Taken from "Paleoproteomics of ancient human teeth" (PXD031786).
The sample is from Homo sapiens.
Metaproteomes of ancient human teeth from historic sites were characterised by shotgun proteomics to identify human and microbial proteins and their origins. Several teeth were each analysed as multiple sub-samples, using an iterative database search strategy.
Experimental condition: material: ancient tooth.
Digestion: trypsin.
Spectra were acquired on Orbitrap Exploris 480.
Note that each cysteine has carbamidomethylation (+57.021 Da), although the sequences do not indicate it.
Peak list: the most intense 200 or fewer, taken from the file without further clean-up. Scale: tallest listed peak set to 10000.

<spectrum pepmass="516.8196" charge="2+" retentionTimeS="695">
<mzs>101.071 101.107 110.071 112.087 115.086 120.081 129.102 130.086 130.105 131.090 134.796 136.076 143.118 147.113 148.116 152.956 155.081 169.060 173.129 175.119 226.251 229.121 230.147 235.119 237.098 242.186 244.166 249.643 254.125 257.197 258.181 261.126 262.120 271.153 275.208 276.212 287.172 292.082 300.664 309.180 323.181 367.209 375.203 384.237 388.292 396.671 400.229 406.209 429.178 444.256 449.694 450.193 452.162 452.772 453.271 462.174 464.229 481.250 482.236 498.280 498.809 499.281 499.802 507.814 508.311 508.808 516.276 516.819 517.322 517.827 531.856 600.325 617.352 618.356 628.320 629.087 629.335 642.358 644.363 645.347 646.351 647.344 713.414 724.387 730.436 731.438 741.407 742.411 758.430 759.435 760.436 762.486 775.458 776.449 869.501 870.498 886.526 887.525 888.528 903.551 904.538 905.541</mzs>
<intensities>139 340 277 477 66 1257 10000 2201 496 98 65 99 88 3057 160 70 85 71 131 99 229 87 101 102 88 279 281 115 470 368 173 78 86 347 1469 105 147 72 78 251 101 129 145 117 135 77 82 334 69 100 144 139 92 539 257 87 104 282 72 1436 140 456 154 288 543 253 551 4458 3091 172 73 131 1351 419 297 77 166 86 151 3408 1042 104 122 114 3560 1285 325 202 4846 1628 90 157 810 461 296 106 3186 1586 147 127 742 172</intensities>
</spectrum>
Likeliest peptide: NRLNFLKK
Probability: 99%
Mods: none | Chemical formula: C47H81N15O11 | Precursor mass error: +0.6 ppm | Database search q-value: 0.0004 | From protein: Alpha-S2-casein (CSN1S2, P02663) | Species: Bos taurus | Precursor neutral mass: 1031.625 Da | Stretches of unproven order: N1-R2
Peak identities: 101.11 -> imm K, 112.09 -> imm R-17, 120.08 -> imm F, 129.10 -> y1-18, 130.09 -> y1-17, 130.11 -> y1-18 M+1, 131.09 -> y1-17 M+1, 147.11 -> y1, 148.12 -> y1 M+1, 242.19 -> int. LK, 249.64 -> b4(2+), 254.13 -> b2-17, 257.20 -> y2-18, 258.18 -> y2-17, 262.12 -> int. NF, 271.15 -> b2, 275.21 -> y2, 276.21 -> y2 M+1, 323.18 -> b5(2+), 367.21 -> b3-17, 375.20 -> int. LNF, 384.24 -> b3, 388.29 -> y3, 481.25 -> b4-17, 498.28 -> b4, 499.28 -> b4 M+1, 507.81 -> p-18(2+), 508.31 -> p-17(2+), 508.81 -> p-17(2+) M+1, 516.82 -> p(2+), 517.32 -> p(2+) M+1, 517.83 -> p(2+) M+2, 617.35 -> a5, 618.36 -> a5 M+1, 628.32 -> b5-17, 645.35 -> b5, 646.35 -> b5 M+1, 730.44 -> a6, 731.44 -> a6 M+1, 741.41 -> b6-17, 742.41 -> b6-17 M+1, 758.43 -> b6, 759.44 -> b6 M+1, 760.44 -> b6 M+2, 762.49 -> y6, 869.50 -> b7-17, 870.50 -> b7-17 M+1, 886.53 -> b7, 887.53 -> b7 M+1, 888.53 -> b7 M+2